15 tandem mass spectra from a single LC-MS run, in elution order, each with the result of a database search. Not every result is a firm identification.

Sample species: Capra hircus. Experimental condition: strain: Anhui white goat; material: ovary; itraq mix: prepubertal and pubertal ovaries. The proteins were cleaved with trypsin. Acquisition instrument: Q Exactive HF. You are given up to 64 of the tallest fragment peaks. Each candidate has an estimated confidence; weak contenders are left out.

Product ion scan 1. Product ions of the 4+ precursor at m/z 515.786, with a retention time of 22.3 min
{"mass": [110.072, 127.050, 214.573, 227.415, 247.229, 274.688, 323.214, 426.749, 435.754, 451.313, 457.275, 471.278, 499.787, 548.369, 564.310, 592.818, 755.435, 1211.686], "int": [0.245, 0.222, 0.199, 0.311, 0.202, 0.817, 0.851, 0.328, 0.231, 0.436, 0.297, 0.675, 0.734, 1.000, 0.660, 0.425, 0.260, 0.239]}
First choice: [iTRAQ8plex]-RAPGSPAGEGSGSPPK[iTRAQ8plex], probability 99%
Modifications: an iTRAQ 8-plex tag on the N-terminus and an iTRAQ 8-plex tag on K16
Source protein: Alpha-adducin (ADD1, A0A452FUX8)
Ion assignments: 274.688 y2++; 323.214 y3++; 426.749 b6-H2O++; 435.754 b6++; 451.313 y1; 471.278 b7++; 499.787 b8++; 548.369 y2; 564.310 b9++; 592.818 b10++; 755.435 b5-H2O

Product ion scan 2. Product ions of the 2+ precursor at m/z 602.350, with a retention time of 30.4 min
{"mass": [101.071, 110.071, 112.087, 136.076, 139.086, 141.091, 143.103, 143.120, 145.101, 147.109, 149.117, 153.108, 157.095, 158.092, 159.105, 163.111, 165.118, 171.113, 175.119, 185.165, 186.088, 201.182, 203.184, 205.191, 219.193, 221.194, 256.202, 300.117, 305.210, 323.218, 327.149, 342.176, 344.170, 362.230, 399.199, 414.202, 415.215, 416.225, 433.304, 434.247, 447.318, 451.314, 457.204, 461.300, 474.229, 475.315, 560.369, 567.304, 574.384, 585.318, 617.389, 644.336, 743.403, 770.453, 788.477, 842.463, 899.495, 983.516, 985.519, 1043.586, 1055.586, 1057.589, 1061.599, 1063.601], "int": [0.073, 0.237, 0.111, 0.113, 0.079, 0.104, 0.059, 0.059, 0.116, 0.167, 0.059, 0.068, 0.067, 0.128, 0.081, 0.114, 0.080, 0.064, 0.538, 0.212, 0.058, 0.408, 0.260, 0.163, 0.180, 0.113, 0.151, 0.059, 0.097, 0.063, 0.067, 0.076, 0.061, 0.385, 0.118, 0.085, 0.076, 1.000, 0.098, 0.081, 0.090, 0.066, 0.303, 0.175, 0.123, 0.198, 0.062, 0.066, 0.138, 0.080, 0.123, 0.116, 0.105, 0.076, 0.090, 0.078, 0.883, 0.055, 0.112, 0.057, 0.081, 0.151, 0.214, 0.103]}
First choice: [iTRAQ8plex]-GLVVN[Deamidated]GPSR, probability 98%
Modifications: an iTRAQ 8-plex tag on the N-terminus and deamidation on N5
Ion assignments: 112.087 imm(R-NH3); 158.092 y1-NH3; 175.119 y1; 305.210 intact tag; 342.176 y3-NH3; 362.230 b1; 399.199 y4-NH3; 416.225 y4; 447.318 a2; 475.315 b2; 574.384 b3; 770.453 b5-H2O; 788.477 b5; 842.463 y8

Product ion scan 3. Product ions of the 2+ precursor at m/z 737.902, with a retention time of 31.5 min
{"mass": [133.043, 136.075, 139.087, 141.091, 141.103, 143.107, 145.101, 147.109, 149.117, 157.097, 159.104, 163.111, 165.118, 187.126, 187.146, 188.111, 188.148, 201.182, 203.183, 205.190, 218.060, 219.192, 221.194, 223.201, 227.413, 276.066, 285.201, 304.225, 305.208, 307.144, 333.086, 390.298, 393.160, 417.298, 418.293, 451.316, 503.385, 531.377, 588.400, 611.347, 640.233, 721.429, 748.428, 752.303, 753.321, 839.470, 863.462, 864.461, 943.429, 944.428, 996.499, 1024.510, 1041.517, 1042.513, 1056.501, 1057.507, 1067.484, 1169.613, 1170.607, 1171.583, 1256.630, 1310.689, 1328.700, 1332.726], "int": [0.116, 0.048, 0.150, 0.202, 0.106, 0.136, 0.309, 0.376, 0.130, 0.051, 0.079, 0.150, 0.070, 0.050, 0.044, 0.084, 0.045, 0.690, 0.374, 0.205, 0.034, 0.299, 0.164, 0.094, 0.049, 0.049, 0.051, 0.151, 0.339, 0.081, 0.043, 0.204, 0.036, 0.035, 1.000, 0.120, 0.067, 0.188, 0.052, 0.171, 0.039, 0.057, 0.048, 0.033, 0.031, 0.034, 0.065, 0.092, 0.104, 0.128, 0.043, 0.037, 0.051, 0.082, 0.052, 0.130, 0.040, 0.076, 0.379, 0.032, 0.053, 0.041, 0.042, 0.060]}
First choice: [iTRAQ8plex]-LIGC[Carbamidomethyl]DC[Carbamidomethyl]K[iTRAQ8plex] via the M+1 peak, probability 98%
Modifications: an iTRAQ 8-plex tag on the N-terminus, carbamidomethylation on C4, carbamidomethylation on C6 and an iTRAQ 8-plex tag on K7
Ion assignments: 133.043 imm(C(cam)); 333.086 int. GC[Carbamidomethyl]D; 390.298 a1; 418.293 b1; 451.316 y1; 503.385 a2; 531.377 b2; 588.400 b3; 611.347 y2; 748.428 b4; 863.462 b5; 864.461 b5 M+1; 943.429 y5; 944.428 y5 M+1; 1056.501 y6; 1057.507 y6 M+1

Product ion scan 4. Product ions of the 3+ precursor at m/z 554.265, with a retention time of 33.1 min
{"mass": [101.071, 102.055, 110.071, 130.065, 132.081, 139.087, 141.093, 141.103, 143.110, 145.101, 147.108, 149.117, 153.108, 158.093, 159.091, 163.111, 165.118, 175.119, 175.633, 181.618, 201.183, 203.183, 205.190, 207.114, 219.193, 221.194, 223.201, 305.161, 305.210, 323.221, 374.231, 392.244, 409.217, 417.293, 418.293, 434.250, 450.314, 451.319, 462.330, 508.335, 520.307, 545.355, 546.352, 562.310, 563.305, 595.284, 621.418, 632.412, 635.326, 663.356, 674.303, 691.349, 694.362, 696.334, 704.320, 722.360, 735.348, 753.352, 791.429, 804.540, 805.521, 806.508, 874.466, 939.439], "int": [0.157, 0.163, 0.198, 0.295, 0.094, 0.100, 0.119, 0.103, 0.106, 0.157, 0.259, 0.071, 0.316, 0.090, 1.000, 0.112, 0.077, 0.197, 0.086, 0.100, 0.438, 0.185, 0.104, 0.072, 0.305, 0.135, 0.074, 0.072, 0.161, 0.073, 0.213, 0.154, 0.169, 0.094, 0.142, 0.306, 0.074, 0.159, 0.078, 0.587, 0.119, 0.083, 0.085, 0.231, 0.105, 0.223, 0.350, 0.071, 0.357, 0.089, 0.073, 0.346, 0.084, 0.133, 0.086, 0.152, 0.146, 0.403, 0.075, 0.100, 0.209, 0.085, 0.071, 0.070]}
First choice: [iTRAQ8plex]-SQN[Deamidated]SWGTGESFR, probability 85%; anything else, probability 15%
Modifications: an iTRAQ 8-plex tag on the N-terminus and deamidation on N3
Ion assignments: 101.071 imm(Q); 102.055 imm(E); 158.093 y1-NH3; 159.091 imm(W); 175.119 y1; 305.161 y2-NH3; 305.210 intact tag; 392.244 b1; 409.217 y3; 520.307 b2; 595.284 y5; 635.326 b3; 696.334 y6; 722.360 b4; 735.348 y7-H2O; 753.352 y7; 939.439 y8

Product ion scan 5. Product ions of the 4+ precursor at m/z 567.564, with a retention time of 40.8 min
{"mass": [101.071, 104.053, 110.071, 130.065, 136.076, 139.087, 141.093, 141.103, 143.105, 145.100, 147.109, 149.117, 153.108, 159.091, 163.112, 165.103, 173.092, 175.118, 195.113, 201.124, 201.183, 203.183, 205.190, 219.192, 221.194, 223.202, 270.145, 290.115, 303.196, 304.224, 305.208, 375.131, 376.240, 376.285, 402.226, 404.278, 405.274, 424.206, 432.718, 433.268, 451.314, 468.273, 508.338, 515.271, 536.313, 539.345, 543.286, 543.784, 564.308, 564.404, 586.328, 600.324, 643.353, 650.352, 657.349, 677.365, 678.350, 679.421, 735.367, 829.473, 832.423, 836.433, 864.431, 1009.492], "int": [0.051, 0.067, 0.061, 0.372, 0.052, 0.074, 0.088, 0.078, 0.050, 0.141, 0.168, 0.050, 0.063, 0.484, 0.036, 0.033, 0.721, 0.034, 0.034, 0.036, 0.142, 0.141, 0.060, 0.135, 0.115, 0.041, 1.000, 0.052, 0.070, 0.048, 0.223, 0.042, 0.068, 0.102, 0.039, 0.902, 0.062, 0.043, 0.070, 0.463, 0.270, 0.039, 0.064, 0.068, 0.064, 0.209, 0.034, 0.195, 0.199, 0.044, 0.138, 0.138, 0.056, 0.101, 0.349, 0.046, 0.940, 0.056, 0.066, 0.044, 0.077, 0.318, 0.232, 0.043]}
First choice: [iTRAQ8plex]-AC[Propionamide]PRPEGLNFQDLK[iTRAQ8plex], probability 40%; anything else, probability 60%
Ion assignments: 101.071 imm(Q); 305.208 intact tag; 402.226 b4++; 451.314 y1; 515.271 b6++; 543.784 b7++; 564.404 y2; 600.324 b8++; 657.349 b9++; 679.421 y3

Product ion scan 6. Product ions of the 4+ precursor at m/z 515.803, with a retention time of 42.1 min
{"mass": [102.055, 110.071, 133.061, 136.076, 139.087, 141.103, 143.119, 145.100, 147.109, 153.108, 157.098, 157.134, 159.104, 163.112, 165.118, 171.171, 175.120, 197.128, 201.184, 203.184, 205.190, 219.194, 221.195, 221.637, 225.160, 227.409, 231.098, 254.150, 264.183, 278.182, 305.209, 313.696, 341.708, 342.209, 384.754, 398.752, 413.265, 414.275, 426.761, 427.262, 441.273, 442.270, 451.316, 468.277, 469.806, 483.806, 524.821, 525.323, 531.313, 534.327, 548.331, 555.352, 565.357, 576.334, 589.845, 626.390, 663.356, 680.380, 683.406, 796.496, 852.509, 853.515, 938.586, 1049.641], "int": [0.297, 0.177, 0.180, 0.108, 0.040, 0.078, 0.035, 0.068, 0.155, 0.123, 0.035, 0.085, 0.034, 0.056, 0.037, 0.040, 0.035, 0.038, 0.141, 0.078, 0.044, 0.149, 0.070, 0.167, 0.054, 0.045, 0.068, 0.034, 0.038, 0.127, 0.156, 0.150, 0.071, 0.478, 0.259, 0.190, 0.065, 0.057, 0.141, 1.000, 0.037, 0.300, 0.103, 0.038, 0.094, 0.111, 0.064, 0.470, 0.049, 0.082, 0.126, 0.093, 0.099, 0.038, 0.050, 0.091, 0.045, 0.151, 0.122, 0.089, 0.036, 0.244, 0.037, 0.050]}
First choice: [iTRAQ8plex]-HLAGLGLTEAIDK[iTRAQ8plex]N, probability 99%
Modifications: an iTRAQ 8-plex tag on the N-terminus and an iTRAQ 8-plex tag on K13
Ion assignments: 102.055 imm(E); 110.071 imm(H); 133.061 y1; 221.637 b1++; 231.098 int. TE; 278.182 b2++; 305.209 intact tag; 313.696 b3++; 342.209 b4++; 398.752 b5++; 414.275 a1; 427.262 b6++; 442.270 b1; 483.806 b7++; 525.323 b8-H2O++; 534.327 b8++; 548.331 y2-NH3; 555.352 b2; 565.357 y2; 589.845 b9-H2O++; 626.390 b3; 663.356 y3-NH3; 680.380 y3; 683.406 b4; 796.496 b5; 853.515 b6; 1049.641 b8-H2O

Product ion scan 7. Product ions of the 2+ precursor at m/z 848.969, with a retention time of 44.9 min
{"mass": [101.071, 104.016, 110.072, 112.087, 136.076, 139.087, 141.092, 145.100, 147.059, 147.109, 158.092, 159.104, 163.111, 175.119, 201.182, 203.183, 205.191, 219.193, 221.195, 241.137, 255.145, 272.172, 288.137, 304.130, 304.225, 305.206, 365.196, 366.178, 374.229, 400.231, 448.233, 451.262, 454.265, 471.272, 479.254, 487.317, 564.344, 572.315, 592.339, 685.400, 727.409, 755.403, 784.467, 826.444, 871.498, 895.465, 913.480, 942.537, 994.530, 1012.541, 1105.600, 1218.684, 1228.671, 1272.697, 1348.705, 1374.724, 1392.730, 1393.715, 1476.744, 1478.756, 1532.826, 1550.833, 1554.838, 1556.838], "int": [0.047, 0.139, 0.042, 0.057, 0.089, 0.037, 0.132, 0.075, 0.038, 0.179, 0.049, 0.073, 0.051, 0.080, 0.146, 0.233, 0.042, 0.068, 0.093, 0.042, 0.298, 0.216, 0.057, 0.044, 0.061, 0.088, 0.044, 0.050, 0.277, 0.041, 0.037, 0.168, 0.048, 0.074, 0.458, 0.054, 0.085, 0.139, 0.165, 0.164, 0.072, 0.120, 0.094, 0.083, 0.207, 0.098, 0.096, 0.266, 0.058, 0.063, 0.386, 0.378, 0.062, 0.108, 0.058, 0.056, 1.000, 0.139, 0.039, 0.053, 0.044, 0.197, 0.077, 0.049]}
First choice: [iTRAQ8plex]-C[Propionamide]LYASVLTAQPR, probability 90%
Modifications: an iTRAQ 8-plex tag on the N-terminus and propionamide on C1
Source protein: Elongation factor 2 (EEF2, A0A452EIR1)
Ion assignments: 101.071 imm(Q); 112.087 imm(R-NH3); 136.076 imm(Y); 158.092 y1-NH3; 175.119 y1; 255.145 y2-NH3; 272.172 y2; 400.231 y3; 451.262 a1; 471.272 y4; 479.254 b1; 564.344 a2; 572.315 y5; 592.339 b2; 685.400 y6; 727.409 a3; 755.403 b3; 784.467 y7; 826.444 b4; 871.498 y8; 895.465 b5-H2O; 913.480 b5; 942.537 y9; 994.530 b6-H2O; 1012.541 b6; 1105.600 y10; 1218.684 y11

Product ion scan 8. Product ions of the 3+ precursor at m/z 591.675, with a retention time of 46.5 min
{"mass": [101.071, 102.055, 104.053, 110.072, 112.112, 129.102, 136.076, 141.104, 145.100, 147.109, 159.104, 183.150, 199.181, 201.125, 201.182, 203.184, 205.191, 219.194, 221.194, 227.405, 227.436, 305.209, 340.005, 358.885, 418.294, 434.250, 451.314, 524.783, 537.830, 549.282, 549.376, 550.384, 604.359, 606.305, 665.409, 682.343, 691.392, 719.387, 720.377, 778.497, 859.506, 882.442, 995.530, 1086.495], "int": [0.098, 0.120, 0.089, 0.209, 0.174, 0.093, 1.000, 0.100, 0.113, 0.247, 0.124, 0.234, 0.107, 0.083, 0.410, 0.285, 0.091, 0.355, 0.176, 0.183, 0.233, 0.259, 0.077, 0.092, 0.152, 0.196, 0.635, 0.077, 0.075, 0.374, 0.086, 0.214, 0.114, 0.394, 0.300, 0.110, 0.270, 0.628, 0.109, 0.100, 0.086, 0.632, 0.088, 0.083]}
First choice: [iTRAQ8plex]-EN[Deamidated]GIYLIDVK[iTRAQ8plex], probability 99%
Modifications: an iTRAQ 8-plex tag on the N-terminus, deamidation on N2 and an iTRAQ 8-plex tag on K10
Ion assignments: 102.055 imm(E); 136.076 imm(Y); 305.209 intact tag; 434.250 b1; 451.314 y1; 549.282 b2; 550.384 y2; 604.359 y8-NH3++; 606.305 b3; 665.409 y3; 691.392 a4; 719.387 b4; 778.497 y4; 882.442 b5; 995.530 b6

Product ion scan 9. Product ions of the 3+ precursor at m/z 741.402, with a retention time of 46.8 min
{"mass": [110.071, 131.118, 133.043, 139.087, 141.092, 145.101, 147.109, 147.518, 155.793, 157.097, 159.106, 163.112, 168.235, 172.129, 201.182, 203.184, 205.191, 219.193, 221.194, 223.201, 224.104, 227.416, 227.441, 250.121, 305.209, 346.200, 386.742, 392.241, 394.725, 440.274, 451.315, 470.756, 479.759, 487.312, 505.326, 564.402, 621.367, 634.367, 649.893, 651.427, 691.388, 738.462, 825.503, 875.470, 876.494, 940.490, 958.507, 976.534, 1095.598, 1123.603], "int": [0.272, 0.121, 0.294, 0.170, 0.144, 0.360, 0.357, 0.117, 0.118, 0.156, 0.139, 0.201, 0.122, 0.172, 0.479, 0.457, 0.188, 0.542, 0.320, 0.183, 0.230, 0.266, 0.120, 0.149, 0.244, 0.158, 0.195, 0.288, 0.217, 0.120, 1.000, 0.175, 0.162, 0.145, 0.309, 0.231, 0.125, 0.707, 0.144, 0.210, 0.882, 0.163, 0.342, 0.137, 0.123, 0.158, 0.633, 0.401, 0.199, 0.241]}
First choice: [iTRAQ8plex]-SLEGPSTFLC[Carbamidomethyl]SSSLK[iTRAQ8plex] via the M+1 peak, probability 99%
Modifications: an iTRAQ 8-plex tag on the N-terminus, carbamidomethylation on C10 and an iTRAQ 8-plex tag on K15
Source protein: Complement component C7 (C7, A0A452EW20)
Ion assignments: 133.043 imm(C(cam)); 305.209 intact tag; 392.241 b1; 451.315 y1; 487.312 b2-H2O; 505.326 b2; 564.402 y2; 634.367 b3; 651.427 y3; 691.388 b4; 738.462 y4; 825.503 y5; 875.470 b6; 958.507 b7-H2O; 976.534 b7; 1095.598 a8; 1123.603 b8

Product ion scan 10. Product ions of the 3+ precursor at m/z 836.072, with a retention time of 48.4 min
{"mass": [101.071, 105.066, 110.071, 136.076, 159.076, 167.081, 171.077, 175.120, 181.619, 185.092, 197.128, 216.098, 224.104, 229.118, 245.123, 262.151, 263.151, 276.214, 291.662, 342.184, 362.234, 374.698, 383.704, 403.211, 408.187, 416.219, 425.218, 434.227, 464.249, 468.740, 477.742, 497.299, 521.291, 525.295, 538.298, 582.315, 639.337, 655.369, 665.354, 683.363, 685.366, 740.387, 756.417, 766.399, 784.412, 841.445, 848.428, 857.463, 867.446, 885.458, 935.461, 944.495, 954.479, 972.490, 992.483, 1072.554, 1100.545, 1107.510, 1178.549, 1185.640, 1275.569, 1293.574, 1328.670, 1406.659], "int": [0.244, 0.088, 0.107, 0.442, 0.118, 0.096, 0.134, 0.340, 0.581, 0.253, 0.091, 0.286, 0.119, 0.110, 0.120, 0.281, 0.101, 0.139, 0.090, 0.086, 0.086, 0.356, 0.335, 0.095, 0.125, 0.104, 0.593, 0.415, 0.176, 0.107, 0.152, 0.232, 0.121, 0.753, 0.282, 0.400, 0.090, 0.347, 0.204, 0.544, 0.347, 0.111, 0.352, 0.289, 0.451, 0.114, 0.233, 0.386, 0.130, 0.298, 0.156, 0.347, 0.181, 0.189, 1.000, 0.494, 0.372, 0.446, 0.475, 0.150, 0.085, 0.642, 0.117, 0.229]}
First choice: [iTRAQ8plex]-YHTAPPQ[Deamidated]LDADGSYFLYSR, probability 75%; [iTRAQ8plex]-YHTAPPQLDADGSYFLYSR via the M+1 peak, probability 15%
Ion assignments, taking the likeliest candidate: 110.071 imm(H); 136.076 imm(Y); 175.120 y1; 245.123 y2-NH3; 262.151 y2; 408.187 y3-NH3; 425.218 y3; 538.298 y4; 685.366 y5; 848.428 y6; 935.461 y7; 992.483 y8; 1107.510 y9; 1178.549 y10; 1275.569 y11-H2O; 1293.574 y11; 1328.670 b9; 1406.659 y12

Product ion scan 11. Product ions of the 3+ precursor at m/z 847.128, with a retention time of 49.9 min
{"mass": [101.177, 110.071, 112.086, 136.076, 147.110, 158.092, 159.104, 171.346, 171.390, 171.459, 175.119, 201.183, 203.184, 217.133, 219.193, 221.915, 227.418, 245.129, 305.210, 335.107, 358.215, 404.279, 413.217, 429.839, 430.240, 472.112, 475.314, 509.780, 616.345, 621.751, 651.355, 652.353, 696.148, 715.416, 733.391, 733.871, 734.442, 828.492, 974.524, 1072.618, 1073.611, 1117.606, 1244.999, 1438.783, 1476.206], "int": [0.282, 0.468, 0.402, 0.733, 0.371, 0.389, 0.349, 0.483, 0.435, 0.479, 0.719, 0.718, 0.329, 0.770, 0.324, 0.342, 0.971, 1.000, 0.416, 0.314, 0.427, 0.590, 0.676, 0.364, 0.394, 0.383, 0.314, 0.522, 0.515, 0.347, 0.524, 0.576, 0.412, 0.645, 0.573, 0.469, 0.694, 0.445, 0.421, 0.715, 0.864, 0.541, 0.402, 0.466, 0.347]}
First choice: [iTRAQ8plex]-GLC[Carbamidomethyl]RPENIGYPFLVSVPASR via the M+3 peak, probability 90%
Modifications: an iTRAQ 8-plex tag on the N-terminus and carbamidomethylation on C3
Ion assignments: 112.086 imm(R-NH3); 136.076 imm(Y); 158.092 y1-NH3; 175.119 y1; 245.129 y2-NH3; 358.215 y7++; 413.217 y4-NH3; 430.240 y4; 475.314 b2; 616.345 y6; 651.355 b9++; 715.416 y7; 828.492 y8; 1072.618 y10

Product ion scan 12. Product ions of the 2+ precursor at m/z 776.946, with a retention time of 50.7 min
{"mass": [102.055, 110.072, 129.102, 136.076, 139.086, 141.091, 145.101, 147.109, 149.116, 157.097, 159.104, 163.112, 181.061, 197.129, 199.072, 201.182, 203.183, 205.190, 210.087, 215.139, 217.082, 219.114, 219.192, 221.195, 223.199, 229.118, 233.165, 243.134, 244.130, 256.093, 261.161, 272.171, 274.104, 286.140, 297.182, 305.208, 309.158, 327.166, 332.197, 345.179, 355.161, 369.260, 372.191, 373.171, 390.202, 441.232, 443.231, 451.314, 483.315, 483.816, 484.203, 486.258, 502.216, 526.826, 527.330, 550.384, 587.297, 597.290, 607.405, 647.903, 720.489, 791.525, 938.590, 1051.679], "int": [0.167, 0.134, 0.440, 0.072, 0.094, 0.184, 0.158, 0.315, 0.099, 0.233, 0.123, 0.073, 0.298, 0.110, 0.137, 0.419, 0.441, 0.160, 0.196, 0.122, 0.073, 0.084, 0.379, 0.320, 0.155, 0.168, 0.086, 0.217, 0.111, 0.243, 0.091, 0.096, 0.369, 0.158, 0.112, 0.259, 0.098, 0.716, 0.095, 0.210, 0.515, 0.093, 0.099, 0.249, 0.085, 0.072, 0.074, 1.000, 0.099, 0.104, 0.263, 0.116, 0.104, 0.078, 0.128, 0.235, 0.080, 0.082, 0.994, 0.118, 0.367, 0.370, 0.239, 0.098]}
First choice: ESGVELFAIGVK[iTRAQ8plex], probability 99%
Modifications: an iTRAQ 8-plex tag on K12
Ion assignments: 102.055 a1; 129.102 int. GV-CO; 157.097 int. GV; 199.072 b2-H2O; 215.139 int. EL-CO; 217.082 b2; 219.114 int. FA; 229.118 int. VE; 233.165 int. LF-CO; 243.134 int. EL; 244.130 int. SGV; 256.093 b3-H2O; 261.161 int. LF; 274.104 b3; 286.140 int. GVE; 332.197 int. LFA; 355.161 b4-H2O; 372.191 int. ELF-H2O; 373.171 b4; 390.202 int. ELF; 451.314 y1; 484.203 b5-H2O; 502.216 b5; 550.384 y2; 597.290 b6-H2O; 607.405 y3; 720.489 y4; 791.525 y5; 938.590 y6; 1051.679 y7

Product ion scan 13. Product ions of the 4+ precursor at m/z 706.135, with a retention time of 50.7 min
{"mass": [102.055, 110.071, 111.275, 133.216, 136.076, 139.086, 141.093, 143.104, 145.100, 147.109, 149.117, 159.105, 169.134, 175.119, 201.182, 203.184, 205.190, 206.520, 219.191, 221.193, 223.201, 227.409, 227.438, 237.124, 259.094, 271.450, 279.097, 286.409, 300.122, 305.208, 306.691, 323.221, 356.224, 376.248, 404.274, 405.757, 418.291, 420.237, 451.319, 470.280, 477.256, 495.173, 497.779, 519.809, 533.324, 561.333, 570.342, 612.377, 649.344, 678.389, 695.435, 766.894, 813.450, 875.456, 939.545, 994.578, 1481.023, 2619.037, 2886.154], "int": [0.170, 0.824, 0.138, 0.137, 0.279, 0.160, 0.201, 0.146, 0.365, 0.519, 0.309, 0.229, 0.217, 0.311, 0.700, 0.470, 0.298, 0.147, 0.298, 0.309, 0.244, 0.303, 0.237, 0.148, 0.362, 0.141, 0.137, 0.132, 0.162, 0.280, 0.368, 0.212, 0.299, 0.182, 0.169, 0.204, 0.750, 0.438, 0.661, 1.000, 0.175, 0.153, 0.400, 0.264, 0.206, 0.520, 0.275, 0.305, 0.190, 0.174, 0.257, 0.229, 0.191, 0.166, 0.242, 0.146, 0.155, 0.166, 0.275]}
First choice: [iTRAQ8plex]-GLHVVEVTYDDVPVPN[Deamidated]SPFK[iTRAQ8plex], probability 90%
Modifications: an iTRAQ 8-plex tag on the N-terminus, deamidation on N16 and an iTRAQ 8-plex tag on K20
Source protein: Filamin B (FLNB, A0A452ETD8)
Ion assignments: 102.055 imm(E); 110.071 imm(H); 136.076 imm(Y); 306.691 b3++; 356.224 b4++; 405.757 b5++; 451.319 y1; 470.280 b6++; 495.173 int. TYDD; 497.779 y6++; 519.809 b7++; 561.333 b8-H2O++; 570.342 b8++; 612.377 b3; 695.435 y3; 766.894 b11++; 939.545 b6

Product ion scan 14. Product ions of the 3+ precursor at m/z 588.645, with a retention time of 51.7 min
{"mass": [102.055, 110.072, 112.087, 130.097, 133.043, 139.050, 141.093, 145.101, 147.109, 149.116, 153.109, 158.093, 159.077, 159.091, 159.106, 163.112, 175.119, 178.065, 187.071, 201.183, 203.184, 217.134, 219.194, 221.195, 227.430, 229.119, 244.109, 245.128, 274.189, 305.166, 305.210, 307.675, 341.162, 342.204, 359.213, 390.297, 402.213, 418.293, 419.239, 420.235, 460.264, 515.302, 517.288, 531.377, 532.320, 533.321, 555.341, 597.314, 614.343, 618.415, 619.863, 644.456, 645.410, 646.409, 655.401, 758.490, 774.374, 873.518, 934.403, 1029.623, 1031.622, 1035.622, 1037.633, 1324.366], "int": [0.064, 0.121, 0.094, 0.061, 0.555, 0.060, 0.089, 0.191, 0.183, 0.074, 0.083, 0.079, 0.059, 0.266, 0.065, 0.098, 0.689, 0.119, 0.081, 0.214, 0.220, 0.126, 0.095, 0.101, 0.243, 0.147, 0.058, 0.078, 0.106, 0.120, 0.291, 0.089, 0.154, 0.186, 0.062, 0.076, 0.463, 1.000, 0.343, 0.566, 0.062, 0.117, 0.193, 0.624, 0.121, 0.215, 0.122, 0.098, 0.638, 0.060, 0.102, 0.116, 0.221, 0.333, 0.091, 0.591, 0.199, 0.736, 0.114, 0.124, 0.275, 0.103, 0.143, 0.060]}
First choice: [iTRAQ8plex]-ILLN[Deamidated]AC[Carbamidomethyl]C[Carbamidomethyl]PGWVR, probability 85%; [iTRAQ8plex]-ILLNAC[Carbamidomethyl]C[Carbamidomethyl]PGWVR via the M+1 peak, probability 5%
Modifications: an iTRAQ 8-plex tag on the N-terminus, deamidation on N4, carbamidomethylation on C6 and carbamidomethylation on C7
Ion assignments, taking the likeliest candidate: 112.087 imm(R-NH3); 133.043 imm(C(cam)); 158.093 y1-NH3; 159.091 imm(W); 175.119 y1; 274.189 y2; 305.210 intact tag; 307.675 y5++; 341.162 int. PGW; 342.204 int. LLN[Deamidated]; 390.297 a1; 418.293 b1; 460.264 y3; 517.288 y4; 531.377 b2; 597.314 y5-NH3; 614.343 y5; 644.456 b3; 774.374 y6; 934.403 y7

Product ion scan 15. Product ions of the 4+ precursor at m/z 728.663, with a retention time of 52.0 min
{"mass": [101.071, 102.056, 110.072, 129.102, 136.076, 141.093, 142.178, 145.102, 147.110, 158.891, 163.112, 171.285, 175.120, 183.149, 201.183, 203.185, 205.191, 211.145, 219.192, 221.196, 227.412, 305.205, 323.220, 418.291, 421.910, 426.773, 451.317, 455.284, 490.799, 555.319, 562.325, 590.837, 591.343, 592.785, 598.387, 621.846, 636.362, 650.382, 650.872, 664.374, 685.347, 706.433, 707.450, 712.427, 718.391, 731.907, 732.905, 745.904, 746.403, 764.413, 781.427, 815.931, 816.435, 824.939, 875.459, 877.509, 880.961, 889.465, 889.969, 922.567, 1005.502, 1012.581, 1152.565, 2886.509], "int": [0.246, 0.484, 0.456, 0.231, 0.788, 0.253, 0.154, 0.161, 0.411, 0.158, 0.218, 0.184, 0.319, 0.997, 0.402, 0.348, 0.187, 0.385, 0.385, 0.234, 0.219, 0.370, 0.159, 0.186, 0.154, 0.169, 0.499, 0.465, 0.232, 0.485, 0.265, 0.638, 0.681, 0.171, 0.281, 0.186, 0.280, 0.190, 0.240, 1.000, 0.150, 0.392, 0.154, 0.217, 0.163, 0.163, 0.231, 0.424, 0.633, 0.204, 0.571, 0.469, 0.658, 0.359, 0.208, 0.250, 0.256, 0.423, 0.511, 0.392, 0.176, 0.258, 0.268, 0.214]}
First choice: [iTRAQ8plex]-K[iTRAQ8plex]D[Carbamidomethyl]AEAFYASEVLPINFK[iTRAQ8plex], probability 70%; anything else, probability 30%
Ion assignments: 102.056 imm(E); 136.076 imm(Y); 451.317 y1; 455.284 b2++; 490.799 b3++; 555.319 b4++; 590.837 b5++; 591.343 b5++ M+1; 598.387 y2; 664.374 b6++; 712.427 y3; 745.904 b7++; 746.403 b7++ M+1; 781.427 b8++; 815.931 b9-H2O++; 816.435 b9-NH3++; 824.939 b9++; 880.961 b10-NH3++; 889.465 b10++; 889.969 b10++ M+1; 922.567 y5